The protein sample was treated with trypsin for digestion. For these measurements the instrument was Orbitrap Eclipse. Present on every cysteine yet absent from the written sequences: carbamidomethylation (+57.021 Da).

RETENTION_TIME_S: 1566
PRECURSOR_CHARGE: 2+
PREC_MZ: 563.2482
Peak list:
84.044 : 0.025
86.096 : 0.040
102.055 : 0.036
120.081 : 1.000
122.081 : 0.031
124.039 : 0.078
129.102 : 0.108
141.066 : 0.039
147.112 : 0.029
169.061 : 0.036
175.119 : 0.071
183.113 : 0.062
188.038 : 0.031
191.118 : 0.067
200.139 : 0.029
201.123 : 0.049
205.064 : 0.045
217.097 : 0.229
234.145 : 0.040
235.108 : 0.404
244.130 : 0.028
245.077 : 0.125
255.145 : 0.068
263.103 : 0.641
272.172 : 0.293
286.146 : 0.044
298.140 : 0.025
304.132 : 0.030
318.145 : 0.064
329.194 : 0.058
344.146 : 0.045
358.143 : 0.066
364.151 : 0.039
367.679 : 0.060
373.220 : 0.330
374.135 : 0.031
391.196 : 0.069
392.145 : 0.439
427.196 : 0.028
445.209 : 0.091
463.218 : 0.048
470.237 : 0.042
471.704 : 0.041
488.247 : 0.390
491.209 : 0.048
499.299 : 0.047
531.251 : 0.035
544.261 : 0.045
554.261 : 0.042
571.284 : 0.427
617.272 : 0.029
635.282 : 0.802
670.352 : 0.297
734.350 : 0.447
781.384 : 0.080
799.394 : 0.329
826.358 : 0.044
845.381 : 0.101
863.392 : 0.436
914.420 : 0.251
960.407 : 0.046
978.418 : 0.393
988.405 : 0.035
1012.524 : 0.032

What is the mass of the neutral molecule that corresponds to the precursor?
Evaluating 2 × (m/z − 1.00728) gives 1124.482 Da.

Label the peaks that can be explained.
m/z 175.119: y1
m/z 272.172: y2
m/z 373.220: y3
m/z 488.247: y4
m/z 635.282: y5
m/z 318.145: y5²⁺
m/z 734.350: y6
m/z 367.679: y6²⁺
m/z 863.392: y7
m/z 978.418: y8
m/z 263.103: b2
m/z 392.145: b3
m/z 491.209: b4
m/z 255.145: y2-NH3
m/z 470.237: y4-H2O
m/z 571.284: y5-CH4SO
m/z 617.272: y5-H2O
m/z 286.146: y5-CH4SO²⁺
m/z 670.352: y6-CH4SO
m/z 799.394: y7-CH4SO
m/z 845.381: y7-H2O
m/z 914.420: y8-CH4SO
m/z 960.407: y8-H2O
m/z 374.135: b3-H2O
m/z 235.108: a2
m/z 364.151: a3
m/z 463.218: a4
m/z 531.251: p-CH4SO²⁺
m/z 245.077: DE internal
m/z 344.146: DEV internal
m/z 84.044: E-H2O immonium
m/z 102.055: E immonium
m/z 120.081: F immonium

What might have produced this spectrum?
FDEVM(+15.99)DTPR
Estimated probability: 99%

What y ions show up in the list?
y1, y2, y3, y4, y5, y6, y7 and y8.

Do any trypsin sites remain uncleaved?
It has none.